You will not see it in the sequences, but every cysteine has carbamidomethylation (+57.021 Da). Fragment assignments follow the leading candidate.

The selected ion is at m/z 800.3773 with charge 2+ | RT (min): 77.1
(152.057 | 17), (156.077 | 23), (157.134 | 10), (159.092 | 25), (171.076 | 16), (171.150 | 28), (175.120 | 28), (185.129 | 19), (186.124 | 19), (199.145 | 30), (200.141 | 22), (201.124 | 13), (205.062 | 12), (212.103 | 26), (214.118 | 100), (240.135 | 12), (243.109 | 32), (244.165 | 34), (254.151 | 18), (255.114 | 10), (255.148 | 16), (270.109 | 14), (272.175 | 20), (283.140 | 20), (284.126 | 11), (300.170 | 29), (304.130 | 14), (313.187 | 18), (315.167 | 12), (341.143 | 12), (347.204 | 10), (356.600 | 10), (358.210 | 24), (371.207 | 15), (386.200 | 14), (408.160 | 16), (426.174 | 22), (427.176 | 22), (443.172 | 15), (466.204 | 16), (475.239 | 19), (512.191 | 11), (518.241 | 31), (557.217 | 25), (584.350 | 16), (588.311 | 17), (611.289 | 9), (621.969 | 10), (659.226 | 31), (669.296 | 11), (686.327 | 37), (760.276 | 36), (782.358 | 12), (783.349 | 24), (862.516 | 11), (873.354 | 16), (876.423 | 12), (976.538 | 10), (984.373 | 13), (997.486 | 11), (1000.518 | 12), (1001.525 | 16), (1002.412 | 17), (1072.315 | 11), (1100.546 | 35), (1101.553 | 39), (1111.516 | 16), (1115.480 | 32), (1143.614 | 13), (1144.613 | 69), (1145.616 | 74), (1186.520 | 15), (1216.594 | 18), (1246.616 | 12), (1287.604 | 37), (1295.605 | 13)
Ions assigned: 156.077 y1; 243.109 y2; 659.226 y6; 760.276 y7; 873.354 y8; 1115.480 y10; 1186.520 y11; 214.118 b2; 313.187 b3; 186.124 a2; 315.167 internal NVT
Possible peptides:
1) VNVTALELTGDEDSH	confident
Mods: none
Theoretical neutral mass: 1598.7424 Da
Precursor mass error: -1.5 ppm
Explained intensity: 21%
Bonds covered: 9 of 14
Source protein: DUF3108 domain-containing protein (Rmet_4586, Q1LEH8)
Protein's organism: Cupriavidus metallidurans
Precursor neutral mass: 1598.740 Da
Residues whose order the peaks leave open: V1-N2, L6-E7, G10-D13

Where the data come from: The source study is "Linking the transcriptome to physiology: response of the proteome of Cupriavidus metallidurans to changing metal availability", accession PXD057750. The sample analysed here came from Cupriavidus metallidurans CH34. Enzymatic digestion was performed using trypsin. Instrument: Orbitrap Exploris 480; fragmentation: HCD.